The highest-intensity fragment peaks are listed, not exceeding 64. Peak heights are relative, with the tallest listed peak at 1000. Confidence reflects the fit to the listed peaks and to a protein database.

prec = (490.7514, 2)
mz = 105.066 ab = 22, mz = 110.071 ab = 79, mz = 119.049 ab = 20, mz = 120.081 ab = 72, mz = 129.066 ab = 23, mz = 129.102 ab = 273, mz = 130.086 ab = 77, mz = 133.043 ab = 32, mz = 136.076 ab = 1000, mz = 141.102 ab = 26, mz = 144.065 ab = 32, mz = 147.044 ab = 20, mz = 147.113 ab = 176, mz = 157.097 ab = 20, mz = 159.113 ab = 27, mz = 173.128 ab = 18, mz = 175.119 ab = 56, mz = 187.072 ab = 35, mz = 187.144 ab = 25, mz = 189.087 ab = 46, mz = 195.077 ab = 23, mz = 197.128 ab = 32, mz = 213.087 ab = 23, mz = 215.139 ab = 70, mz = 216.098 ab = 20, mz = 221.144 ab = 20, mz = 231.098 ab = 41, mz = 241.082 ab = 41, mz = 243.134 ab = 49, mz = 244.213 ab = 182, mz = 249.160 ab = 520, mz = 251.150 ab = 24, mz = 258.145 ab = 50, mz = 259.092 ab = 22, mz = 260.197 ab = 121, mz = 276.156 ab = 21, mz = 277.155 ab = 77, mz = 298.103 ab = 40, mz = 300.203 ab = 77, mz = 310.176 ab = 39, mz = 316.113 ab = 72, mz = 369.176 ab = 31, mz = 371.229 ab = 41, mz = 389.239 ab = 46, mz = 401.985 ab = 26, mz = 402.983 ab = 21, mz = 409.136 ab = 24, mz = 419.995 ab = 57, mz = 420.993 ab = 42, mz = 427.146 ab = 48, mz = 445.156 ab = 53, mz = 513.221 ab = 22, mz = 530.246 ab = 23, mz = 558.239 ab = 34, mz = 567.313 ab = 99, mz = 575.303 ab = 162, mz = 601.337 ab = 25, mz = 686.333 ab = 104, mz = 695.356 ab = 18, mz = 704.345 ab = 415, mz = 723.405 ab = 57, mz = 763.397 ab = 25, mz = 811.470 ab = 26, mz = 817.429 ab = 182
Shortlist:
1. YLEGEELK - near certain
Modified residues: none
Elemental formula: C44H69N9O16
Calculated monoisotopic mass: 979.4862 Da
Intensity explained: 69%
Protein: Sulfotransferase (EHI_090430, C4M8L9)
Location: 112-119
Neutral mass: 979.488 Da
Order not fixed by the main ion series: G4-E5
Assignments:
mz = 105.066 ab = 22 annotation = none, mz = 110.071 ab = 79 annotation = none, mz = 119.049 ab = 20 annotation = none, mz = 120.081 ab = 72 annotation = none, mz = 129.066 ab = 23 annotation = none, mz = 129.102 ab = 273 annotation = y1-H2O, mz = 130.086 ab = 77 annotation = y1-NH3, mz = 133.043 ab = 32 annotation = none, mz = 136.076 ab = 1000 annotation = Imm-Y, mz = 141.102 ab = 26 annotation = none, mz = 144.065 ab = 32 annotation = none, mz = 147.044 ab = 20 annotation = none, mz = 147.113 ab = 176 annotation = y1, mz = 157.097 ab = 20 annotation = none, mz = 159.113 ab = 27 annotation = none, mz = 173.128 ab = 18 annotation = none, mz = 175.119 ab = 56 annotation = none, mz = 187.072 ab = 35 annotation = int EG, mz = 187.144 ab = 25 annotation = none, mz = 189.087 ab = 46 annotation = none, mz = 195.077 ab = 23 annotation = none, mz = 197.128 ab = 32 annotation = none, mz = 213.087 ab = 23 annotation = none, mz = 215.139 ab = 70 annotation = int LE-CO, mz = 216.098 ab = 20 annotation = none, mz = 221.144 ab = 20 annotation = none, mz = 231.098 ab = 41 annotation = int EE-CO, mz = 241.082 ab = 41 annotation = int EE-H2O, mz = 243.134 ab = 49 annotation = int LE, mz = 244.213 ab = 182 annotation = none, mz = 249.160 ab = 520 annotation = a2, mz = 251.150 ab = 24 annotation = none, mz = 258.145 ab = 50 annotation = none, mz = 259.092 ab = 22 annotation = int EE, mz = 260.197 ab = 121 annotation = y2, mz = 276.156 ab = 21 annotation = none, mz = 277.155 ab = 77 annotation = b2, mz = 298.103 ab = 40 annotation = int EGE-H2O, mz = 300.203 ab = 77 annotation = none, mz = 310.176 ab = 39 annotation = none, mz = 316.113 ab = 72 annotation = int EGE, mz = 369.176 ab = 31 annotation = none, mz = 371.229 ab = 41 annotation = y3-H2O, mz = 389.239 ab = 46 annotation = y3, mz = 401.985 ab = 26 annotation = none, mz = 402.983 ab = 21 annotation = none, mz = 409.136 ab = 24 annotation = none, mz = 419.995 ab = 57 annotation = none, mz = 420.993 ab = 42 annotation = none, mz = 427.146 ab = 48 annotation = none, mz = 445.156 ab = 53 annotation = int EGEE, mz = 513.221 ab = 22 annotation = none, mz = 530.246 ab = 23 annotation = none, mz = 558.239 ab = 34 annotation = none, mz = 567.313 ab = 99 annotation = none, mz = 575.303 ab = 162 annotation = y5, mz = 601.337 ab = 25 annotation = none, mz = 686.333 ab = 104 annotation = y6-H2O, mz = 695.356 ab = 18 annotation = none, mz = 704.345 ab = 415 annotation = y6, mz = 723.405 ab = 57 annotation = none, mz = 763.397 ab = 25 annotation = none, mz = 811.470 ab = 26 annotation = none, mz = 817.429 ab = 182 annotation = y7

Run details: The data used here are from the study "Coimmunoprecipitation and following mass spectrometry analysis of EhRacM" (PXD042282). The sample was sourced from Entamoeba histolytica HM-1:IMSS. Conditions of this sample: strain: HM-1:IMSS; material: trophozoites; genotype: HA-EhRacM overexpression; treatment: DSP crosslinking; medium: BIS medium; extract: anti-HA co-immunoprecipitation eluate. enzyme=trypsin. Source instrument: Orbitrap Fusion Lumos.